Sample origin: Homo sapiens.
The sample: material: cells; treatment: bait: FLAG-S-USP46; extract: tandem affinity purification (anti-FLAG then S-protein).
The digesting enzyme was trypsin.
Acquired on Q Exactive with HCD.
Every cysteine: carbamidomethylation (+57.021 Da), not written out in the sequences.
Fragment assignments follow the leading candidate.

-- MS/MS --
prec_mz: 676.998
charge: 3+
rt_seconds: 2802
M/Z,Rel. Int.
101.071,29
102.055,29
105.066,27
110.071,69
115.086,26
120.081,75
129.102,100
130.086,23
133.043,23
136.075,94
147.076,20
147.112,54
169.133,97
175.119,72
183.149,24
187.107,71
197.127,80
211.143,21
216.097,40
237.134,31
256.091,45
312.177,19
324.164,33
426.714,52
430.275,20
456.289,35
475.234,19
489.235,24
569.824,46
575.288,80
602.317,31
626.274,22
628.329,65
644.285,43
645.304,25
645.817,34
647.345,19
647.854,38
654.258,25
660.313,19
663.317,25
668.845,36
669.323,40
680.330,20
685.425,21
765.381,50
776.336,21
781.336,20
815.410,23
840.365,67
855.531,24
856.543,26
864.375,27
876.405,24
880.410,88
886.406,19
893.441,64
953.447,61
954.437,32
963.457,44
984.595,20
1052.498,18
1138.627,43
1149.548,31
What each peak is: 187.107 y2 +PA; 324.164 y3 +H; 680.330 y6 +QVE; 840.365 y7 +C; 953.447 y8 +I; 575.288 y10 2+ +PV; 237.134 b2 +VH; 781.336 b7; 880.410 b8 +V; 489.235 b9 2+ +P; 663.317 y6-NH3; 101.071 immonium Q; 102.055 immonium E; 110.071 immonium H; 133.043 immonium C(cam)
Potential peptides:
1. VHKEDDGVPVICQVEHPA: 0.99
Elemental formula: C87H137N25O29S | Theoretical neutral mass: 2027.9735 Da | Organism: Homo sapiens | Measured neutral mass: 2027.972 Da | Cleavage: one end was not made by the enzyme